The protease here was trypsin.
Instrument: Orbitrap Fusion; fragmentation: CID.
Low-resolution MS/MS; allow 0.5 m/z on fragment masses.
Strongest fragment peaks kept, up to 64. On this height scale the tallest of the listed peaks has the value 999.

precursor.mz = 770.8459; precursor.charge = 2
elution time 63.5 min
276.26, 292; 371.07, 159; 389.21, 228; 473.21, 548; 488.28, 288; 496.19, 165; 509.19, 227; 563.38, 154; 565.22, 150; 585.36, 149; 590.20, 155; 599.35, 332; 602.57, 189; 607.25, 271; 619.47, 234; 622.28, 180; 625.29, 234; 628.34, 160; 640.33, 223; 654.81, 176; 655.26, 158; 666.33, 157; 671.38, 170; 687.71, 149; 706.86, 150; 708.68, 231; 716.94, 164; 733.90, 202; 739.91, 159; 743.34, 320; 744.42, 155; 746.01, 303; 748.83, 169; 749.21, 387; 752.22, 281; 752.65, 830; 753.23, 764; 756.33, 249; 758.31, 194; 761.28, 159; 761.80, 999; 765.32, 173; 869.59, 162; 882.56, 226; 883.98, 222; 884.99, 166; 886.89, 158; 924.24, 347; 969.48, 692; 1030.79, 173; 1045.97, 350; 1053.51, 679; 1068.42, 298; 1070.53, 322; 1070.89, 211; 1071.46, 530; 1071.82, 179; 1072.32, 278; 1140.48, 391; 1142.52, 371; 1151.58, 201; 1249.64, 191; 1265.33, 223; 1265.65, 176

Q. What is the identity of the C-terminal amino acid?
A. Lysine, written K.

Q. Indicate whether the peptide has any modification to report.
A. Yes, acetylation on the N-terminus.

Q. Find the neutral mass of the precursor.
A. 1539.677 Da [(m/z − 1.00728) × 2].

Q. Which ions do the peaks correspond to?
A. 276.26 [y2] | 473.21 [b4] | 488.28 [y4] | 563.38 [y10 2+] | 607.25 [y5-H2O] | 625.29 [y5] | 753.23 [y6] | 761.80 [prec-H2O 2+] | 882.56 [y7] | 969.48 [y8] | 1053.51 [b9] | 1068.42 [y9] | 1265.65 [b11]

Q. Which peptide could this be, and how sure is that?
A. [Acetyl]-MELGVSEQHPDEK
How sure: 99%
Lower-ranked matches: nothing close

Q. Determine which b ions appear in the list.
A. b4, b9 and b11.

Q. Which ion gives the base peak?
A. m/z 761.80, ion prec-H2O 2+, the whole peptide after loss of water.

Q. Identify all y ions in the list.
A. y2, y4, y5, y6, y7, y8, y9 and y10.